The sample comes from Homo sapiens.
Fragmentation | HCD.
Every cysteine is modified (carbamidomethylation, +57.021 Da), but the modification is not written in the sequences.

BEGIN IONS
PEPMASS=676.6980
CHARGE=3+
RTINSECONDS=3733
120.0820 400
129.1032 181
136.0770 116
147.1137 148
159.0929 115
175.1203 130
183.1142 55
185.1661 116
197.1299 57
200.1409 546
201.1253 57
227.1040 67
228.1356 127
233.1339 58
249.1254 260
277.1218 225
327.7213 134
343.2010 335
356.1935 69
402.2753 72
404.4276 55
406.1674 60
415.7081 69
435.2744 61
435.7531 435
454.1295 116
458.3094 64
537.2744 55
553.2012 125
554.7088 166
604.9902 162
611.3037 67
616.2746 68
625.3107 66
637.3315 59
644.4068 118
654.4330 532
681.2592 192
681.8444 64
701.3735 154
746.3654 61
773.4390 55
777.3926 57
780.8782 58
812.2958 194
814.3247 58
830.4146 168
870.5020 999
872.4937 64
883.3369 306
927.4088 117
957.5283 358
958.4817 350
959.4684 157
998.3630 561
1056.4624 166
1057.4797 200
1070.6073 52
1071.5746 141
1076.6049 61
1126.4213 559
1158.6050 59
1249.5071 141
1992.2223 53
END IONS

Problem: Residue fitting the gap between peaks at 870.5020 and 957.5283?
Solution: Gap: 87.0263 | Match: serine (S) | Residue mass: 87.0320

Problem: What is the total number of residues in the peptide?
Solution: 18 residues long.

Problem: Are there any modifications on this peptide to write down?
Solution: The answer is no.

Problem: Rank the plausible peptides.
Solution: KDVPNFEQLSPELEAALK 0.99

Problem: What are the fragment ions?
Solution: y1 (147.1137), y4 (402.2753), y6 (644.4068), y7 (773.4390), y8 (870.5020), y8^2+ (435.7531), y9 (957.5283), y10 (1070.6073), b3 (343.2010), b6 (701.3735), b7 (830.4146), b7^2+ (415.7081), b8 (958.4817), b9 (1071.5746), b10 (1158.6050), y1-H2O (129.1032), b2-NH3 (227.1040), b5-NH3 (537.2744), int PNFEQ (616.2746), F immonium (120.0820)

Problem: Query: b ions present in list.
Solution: b3, b6, b7, b8, b9 and b10.

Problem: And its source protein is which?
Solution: Patatin-like phospholipase domain-containing protein 5 (PNPLA5, Q7Z6Z6), residues 302 to 319.

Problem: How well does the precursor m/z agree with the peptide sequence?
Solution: The error is +7.2 ppm relative to the theoretical m/z of 676.6931.

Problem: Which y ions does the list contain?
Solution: y1, y4, y6, y7, y8, y9 and y10.